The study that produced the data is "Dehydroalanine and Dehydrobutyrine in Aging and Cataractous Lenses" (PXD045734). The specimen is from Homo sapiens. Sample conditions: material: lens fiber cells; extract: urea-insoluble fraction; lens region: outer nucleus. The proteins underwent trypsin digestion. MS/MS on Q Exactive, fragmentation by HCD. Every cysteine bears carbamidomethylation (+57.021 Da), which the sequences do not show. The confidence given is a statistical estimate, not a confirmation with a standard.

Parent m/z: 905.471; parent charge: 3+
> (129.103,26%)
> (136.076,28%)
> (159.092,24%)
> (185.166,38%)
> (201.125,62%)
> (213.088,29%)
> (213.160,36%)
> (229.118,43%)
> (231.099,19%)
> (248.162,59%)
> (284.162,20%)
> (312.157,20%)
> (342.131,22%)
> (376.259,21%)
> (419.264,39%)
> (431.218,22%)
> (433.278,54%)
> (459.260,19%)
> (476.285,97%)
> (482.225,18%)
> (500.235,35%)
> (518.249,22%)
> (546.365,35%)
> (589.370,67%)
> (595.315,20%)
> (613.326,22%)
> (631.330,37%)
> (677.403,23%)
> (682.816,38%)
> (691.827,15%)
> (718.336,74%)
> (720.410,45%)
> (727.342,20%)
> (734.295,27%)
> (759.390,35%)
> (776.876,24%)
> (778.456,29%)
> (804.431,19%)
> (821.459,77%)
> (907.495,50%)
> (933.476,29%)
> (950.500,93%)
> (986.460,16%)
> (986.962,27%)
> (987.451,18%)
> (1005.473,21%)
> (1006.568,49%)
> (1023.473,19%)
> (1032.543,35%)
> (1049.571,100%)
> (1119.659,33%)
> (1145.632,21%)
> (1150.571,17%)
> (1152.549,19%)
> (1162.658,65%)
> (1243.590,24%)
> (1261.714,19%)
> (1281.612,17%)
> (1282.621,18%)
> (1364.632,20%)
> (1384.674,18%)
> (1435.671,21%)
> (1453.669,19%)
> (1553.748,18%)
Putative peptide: ISTESIQTYEETAVIVETMIGK[Carbamyl]TK
Probability correct: 90%
Mods: carbamylation on K22
Formula: C117H196N28O43S
Calculated mass: 2713.3732 Da
Explained intensity: 62%
Bond coverage: 16 of 23
Protein: Filensin (BFSP1, Q12934)
Position in protein: 631-654
Organism: Homo sapiens
Measured neutral mass: 2713.391 Da
Residues the ladder does not order: I1-S2, T3-E4, T8-E10, E11-A13, T23-K24
Identified fragments:
| m/z | ion |
|---|---|
| 1049.571 | y9 |
| 476.285 | y4 |
| 950.500 | y8 |
| 821.459 | y7 |
| 589.370 | y5 |
| 1162.658 | y10 |
| 201.125 | b2 |
| 248.162 | y2 |
| 720.410 | y6 |
| 229.118 | int(VE) |
| 419.264 | y3 |
| 185.166 | int(VI-CO) |
| 631.330 | b6 |
| 213.160 | int(VI) |
| 500.235 | b5-H2O |
| 759.390 | b7 |
| 1032.543 | y9-NH3 |
| 213.088 | int(TE-H2O) |
| 933.476 | y8-NH3 |
| 136.076 | immonium Y |
| 129.103 | y1-H2O |
| 518.249 | b5 |
| 613.326 | b6-H2O |
| 431.218 | b4 |
| 1145.632 | y10-NH3 |
| 1435.671 | b13-H2O |
| 284.162 | b3-H2O |
| 1364.632 | b12-H2O |
| 1152.549 | b10 |
| 1453.669 | b13 |
| 459.260 | y4-NH3 |
| 231.099 | int(TE) |
| 804.431 | y7-NH3 |
| 1261.714 | y11 |